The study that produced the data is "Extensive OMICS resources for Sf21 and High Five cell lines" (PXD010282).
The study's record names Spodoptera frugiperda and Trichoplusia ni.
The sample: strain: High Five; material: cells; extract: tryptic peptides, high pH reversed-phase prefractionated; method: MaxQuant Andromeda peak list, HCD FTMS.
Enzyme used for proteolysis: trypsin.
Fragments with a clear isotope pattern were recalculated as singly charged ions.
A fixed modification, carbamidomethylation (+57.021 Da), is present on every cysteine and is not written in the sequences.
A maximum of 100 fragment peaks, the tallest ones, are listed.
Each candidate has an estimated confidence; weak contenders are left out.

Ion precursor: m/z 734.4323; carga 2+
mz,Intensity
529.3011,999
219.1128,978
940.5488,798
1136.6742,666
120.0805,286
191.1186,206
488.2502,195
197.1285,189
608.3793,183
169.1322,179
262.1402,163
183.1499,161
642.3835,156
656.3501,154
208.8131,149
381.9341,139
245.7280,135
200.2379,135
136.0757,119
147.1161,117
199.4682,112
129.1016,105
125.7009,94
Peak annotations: {"y2 +DK": 262.1402, "y5 +PAV": 529.3011, "y6 +I": 642.3835, "y9 +ANI": 940.5488, "y11 +PV": 1136.6742, "b2 +AF": 219.1128, "y1-18": 129.1016, "a2": 191.1186, "int(PV-28)": 169.1322, "int(PV)": 197.1285, "int(PVANII)": 608.3793, "Imm-F": 120.0805}
Call: AFLPVANIIPAVDK
ID confidence: probable
Modifications: none; Theoretical neutral mass: 1466.8497 Da; Explained intensity: 76%; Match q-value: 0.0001; Protein match: Tetratricopeptide repeat protein 14 homolog isoform X1 (LOC113501475, A0A7E5WE39); Location: 170-183; Observed mass: 1466.850 Da; Residues the ladder does not order: A1-F2, P4-V5, A6-I8, P10-V12, D13-K14